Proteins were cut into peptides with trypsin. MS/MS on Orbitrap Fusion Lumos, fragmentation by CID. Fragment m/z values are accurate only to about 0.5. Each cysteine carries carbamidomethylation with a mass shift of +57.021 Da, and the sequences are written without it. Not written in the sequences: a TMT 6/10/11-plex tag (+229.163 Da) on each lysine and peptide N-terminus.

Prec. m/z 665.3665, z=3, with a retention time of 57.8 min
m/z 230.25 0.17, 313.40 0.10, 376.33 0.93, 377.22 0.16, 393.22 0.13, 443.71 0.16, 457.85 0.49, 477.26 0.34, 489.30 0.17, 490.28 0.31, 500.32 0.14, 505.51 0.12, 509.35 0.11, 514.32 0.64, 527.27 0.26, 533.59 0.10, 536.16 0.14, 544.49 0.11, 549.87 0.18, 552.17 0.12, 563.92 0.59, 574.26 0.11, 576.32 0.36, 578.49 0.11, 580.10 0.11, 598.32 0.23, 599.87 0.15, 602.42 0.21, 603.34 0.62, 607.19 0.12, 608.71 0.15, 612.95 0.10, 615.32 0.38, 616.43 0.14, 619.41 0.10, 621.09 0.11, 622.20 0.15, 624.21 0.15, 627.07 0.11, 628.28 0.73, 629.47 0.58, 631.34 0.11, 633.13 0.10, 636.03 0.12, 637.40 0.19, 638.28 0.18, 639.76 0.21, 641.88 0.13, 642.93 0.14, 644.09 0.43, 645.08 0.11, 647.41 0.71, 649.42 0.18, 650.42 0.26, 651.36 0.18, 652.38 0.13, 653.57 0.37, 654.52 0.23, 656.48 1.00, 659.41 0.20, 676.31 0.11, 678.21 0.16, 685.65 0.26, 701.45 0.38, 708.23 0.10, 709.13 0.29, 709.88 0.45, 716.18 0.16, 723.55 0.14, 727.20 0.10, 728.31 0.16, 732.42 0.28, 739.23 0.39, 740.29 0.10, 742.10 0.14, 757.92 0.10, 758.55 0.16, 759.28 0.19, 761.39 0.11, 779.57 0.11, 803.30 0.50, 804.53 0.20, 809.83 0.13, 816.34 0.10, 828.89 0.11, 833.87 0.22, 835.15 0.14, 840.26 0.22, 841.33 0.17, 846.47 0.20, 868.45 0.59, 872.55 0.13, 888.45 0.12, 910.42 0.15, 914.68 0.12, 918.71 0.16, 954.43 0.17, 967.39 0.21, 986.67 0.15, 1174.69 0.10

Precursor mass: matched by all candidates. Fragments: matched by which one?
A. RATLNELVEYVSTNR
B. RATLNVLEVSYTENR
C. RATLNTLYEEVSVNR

Which one? A, RATLNELVEYVSTNR.

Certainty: very high
Peak labels: b6^2+ = 457.85, y4 = 477.26, b7^2+ = 514.32, b8^2+ = 563.92, y5 = 576.32, b9^2+ = 628.28, b10^2+ = 709.88, y6 = 739.23, y6 iso1 = 740.29, b12^2+ = 803.30, y7 = 868.45, b14^2+ = 910.42, b6 = 914.68, y8 = 967.39